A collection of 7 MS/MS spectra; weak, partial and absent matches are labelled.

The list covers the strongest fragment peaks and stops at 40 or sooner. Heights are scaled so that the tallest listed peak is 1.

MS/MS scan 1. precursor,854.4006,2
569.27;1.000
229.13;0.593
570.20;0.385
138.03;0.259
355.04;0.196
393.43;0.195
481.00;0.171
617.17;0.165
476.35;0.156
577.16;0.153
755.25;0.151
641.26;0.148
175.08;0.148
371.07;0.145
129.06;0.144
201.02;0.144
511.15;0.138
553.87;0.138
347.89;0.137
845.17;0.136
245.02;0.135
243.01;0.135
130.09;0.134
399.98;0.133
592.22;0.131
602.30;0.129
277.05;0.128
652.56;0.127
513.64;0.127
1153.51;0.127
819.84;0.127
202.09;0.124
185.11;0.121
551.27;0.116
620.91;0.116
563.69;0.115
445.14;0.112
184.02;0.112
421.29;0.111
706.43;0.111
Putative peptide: no reliable match

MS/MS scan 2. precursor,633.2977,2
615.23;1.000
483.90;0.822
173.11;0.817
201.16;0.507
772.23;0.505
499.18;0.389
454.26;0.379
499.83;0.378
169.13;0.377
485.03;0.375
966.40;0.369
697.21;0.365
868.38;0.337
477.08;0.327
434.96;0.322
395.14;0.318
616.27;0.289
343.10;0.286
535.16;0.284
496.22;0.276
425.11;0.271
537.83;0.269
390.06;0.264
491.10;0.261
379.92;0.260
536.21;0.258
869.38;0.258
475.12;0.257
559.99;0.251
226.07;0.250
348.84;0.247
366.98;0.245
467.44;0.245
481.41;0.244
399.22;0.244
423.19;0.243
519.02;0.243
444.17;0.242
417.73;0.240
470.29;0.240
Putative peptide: SIVPS[+79.9663]SPQSQR
Match confidence: 55%
Other candidates: SIVPSS[+79.9663]PQSQR (40%)
These differ only in where the modification sits.
Protein's organism: Mus musculus
Peak labels, assuming the first:
390.06,y(3)
615.23,y(5)
966.40,y(8)
483.90,y(8)^2
201.16,b(2)
868.38,y(8)-H3PO4
173.11,a(2)
434.96,y(8)-H3PO4^2 or y(7)^2
616.27,y(5) 13C

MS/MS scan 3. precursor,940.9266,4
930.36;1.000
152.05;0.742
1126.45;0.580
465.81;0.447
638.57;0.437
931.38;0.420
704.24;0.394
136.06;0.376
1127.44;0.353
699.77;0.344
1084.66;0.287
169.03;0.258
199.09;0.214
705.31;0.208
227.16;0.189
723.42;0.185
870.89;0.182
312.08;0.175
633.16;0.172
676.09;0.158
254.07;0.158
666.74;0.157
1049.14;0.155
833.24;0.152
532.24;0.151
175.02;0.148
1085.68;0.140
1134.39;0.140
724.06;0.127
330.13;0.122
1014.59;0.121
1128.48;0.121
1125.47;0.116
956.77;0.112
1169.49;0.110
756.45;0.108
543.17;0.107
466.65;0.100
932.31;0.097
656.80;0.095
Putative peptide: no peptide assigned

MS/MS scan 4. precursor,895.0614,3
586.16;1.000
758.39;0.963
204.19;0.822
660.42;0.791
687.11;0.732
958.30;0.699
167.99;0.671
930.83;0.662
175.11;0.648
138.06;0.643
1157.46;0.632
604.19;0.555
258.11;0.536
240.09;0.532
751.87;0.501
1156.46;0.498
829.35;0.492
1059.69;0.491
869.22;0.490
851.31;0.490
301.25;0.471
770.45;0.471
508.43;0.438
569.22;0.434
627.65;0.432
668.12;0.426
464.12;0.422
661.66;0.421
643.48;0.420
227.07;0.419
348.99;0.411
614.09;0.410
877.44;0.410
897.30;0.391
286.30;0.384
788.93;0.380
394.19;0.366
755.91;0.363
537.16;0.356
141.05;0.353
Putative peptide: unassigned

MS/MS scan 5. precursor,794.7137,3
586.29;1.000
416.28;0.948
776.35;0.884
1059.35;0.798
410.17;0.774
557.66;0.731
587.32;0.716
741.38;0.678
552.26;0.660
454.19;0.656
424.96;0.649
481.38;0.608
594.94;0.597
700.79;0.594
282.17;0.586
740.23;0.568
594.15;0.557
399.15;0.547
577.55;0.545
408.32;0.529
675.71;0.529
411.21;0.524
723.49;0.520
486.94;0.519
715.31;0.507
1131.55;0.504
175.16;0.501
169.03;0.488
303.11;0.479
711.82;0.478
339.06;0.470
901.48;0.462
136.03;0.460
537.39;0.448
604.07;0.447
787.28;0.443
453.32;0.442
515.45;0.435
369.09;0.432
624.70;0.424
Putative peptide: unknown

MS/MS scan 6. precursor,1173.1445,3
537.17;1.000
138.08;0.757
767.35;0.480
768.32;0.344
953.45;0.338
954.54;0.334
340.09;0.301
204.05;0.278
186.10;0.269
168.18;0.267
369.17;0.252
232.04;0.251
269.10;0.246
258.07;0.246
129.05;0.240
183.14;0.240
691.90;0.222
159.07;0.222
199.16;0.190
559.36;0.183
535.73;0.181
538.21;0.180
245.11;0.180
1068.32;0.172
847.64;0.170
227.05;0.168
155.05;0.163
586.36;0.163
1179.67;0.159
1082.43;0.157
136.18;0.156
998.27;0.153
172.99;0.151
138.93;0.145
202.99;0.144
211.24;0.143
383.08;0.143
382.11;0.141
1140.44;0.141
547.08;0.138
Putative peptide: no confident match

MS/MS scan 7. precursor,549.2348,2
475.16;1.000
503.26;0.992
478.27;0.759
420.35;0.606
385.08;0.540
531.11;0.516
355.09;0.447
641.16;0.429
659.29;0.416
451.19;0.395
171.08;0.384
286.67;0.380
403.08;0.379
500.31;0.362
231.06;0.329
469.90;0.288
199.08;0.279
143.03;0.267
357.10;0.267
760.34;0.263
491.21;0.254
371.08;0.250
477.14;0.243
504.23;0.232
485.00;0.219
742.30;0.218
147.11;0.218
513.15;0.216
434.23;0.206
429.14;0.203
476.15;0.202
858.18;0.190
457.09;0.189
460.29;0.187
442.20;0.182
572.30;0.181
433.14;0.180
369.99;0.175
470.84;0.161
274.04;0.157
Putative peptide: AAPTSS[+79.9663]PGSSR
Match confidence: 95%
Formula: C40H69N14O20P
Calculated monoisotopic mass: 1096.4550 Da
Precursor mass error: +0.0 ppm
Protein's organism: Mus musculus
Peak labels:
503.26,y(5)
858.18,y(8)
478.27,y(9)^2
143.03,b(2)
572.30,y(6)-H3PO4
286.67,y(6)-H3PO4^2
659.29,y(7)-H3PO4
760.34,y(8)-H3PO4
500.31,precursor-H3PO4^2
504.23,y(5) 13C

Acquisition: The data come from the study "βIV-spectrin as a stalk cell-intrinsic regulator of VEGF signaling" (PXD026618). organism=Mus musculus. Mass spectrometer: Orbitrap Fusion Lumos. Fragment m/z values are accurate only to about 0.5.